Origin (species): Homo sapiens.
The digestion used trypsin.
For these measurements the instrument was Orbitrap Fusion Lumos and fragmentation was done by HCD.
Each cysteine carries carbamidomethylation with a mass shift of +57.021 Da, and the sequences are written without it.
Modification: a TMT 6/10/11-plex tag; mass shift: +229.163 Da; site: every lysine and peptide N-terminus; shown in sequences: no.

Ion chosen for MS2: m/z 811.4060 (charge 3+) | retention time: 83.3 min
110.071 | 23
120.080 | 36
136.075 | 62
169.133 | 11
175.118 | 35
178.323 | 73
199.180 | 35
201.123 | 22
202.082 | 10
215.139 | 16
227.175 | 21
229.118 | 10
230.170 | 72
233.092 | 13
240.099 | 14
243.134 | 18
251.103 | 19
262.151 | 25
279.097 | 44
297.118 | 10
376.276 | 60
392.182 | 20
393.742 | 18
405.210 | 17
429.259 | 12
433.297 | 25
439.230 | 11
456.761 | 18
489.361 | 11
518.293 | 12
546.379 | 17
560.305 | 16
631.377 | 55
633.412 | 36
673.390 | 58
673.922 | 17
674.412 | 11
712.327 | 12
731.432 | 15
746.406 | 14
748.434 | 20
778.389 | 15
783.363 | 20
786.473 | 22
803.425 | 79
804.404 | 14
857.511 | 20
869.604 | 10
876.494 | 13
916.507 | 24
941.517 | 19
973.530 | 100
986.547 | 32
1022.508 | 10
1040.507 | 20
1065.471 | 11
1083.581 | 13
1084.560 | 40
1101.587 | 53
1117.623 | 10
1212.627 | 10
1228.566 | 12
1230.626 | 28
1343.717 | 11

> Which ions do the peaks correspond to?
136.075 -> imm. Y, 175.118 -> y1, 230.170 -> intact tag, 392.182 -> y7 2+, 439.230 -> y3, 560.305 -> b3, 673.390 -> b4, 712.327 -> y6, 783.363 -> y7, 786.473 -> b5, 857.511 -> b6, 986.547 -> b7, 1040.507 -> y10, 1228.566 -> y12

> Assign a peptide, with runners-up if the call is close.
GCLLIAEMSSTGSLATGDYTR, 0.99

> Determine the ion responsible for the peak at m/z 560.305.
m/z 560.305 is due to b3, that is, the first 3 residues (GCL), charge 1+.

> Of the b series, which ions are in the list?
b3, b4, b5, b6 and b7.

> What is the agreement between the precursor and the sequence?
m/z (calc) = 811.4048; error = +1.5 ppm.